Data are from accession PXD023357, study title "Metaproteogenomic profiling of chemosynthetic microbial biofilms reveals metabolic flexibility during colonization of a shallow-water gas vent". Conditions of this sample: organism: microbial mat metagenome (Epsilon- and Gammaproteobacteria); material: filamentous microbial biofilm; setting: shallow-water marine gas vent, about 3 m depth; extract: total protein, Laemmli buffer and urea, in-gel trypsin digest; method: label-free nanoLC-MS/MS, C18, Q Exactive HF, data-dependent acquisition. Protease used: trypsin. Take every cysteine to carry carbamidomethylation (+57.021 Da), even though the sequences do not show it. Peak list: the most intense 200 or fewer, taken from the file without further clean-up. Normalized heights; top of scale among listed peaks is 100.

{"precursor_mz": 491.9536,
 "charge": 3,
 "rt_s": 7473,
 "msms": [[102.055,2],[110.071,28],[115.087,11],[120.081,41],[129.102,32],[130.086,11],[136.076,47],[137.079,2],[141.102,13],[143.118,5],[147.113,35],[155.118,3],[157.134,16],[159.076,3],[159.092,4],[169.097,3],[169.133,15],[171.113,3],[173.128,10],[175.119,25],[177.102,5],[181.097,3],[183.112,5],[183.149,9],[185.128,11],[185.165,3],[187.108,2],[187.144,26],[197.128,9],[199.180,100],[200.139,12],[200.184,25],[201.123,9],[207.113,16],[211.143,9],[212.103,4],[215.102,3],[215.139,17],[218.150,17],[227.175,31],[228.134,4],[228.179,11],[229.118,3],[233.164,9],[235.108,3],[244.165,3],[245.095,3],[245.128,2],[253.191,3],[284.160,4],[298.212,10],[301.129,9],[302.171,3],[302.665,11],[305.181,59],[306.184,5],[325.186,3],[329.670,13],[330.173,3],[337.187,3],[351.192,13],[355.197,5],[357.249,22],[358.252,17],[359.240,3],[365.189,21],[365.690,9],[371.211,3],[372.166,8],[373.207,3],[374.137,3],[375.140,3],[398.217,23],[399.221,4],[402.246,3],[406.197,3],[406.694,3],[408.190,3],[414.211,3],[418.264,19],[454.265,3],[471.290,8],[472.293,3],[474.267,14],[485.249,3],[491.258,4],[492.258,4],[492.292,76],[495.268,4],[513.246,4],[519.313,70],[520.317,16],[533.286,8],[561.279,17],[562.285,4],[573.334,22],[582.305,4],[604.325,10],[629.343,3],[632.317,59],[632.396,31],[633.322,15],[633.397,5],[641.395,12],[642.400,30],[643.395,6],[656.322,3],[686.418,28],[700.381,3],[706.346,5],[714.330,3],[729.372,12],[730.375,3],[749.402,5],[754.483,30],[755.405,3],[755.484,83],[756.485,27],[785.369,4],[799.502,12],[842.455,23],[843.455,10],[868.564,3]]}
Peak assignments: 110.071 [imm. H], 120.081 [imm. F], 129.102 [y1-H2O], 130.086 [y1-NH3], 136.076 [imm. Y], 137.079 [imm. Y M+1], 147.113 [y1], 200.139 [y2-H2O], 201.123 [y2-NH3], 218.150 [y2], 233.164 [a2], 284.160 [int. TIS-H2O], 302.171 [int. TIS], 305.181 [y3], 306.184 [y3 M+1], 365.189 [b6 2+], 365.690 [b6 2+ M+1], 372.166 [int. HYA], 373.207 [int. TISA], 398.217 [b3], 399.221 [b3 M+1], 414.211 [int. LHY], 418.264 [y4], 485.249 [int. LHYA], 519.313 [y5], 520.317 [y5 M+1], 533.286 [a4], 561.279 [b4], 562.285 [b4 M+1], 604.325 [a5], 632.317 [b5], 632.396 [y6], 633.322 [b5 M+1], 633.397 [y6 M+1], 729.372 [b6], 730.375 [b6 M+1], 842.455 [b7], 843.455 [b7 M+1]
Best match: FLHYAPLITISAK
How sure: firm
Modifications: none
Monoisotopic mass: 1472.8391 Da
Bonds covered: 10 of 12
Precursor neutral mass: 1472.839 Da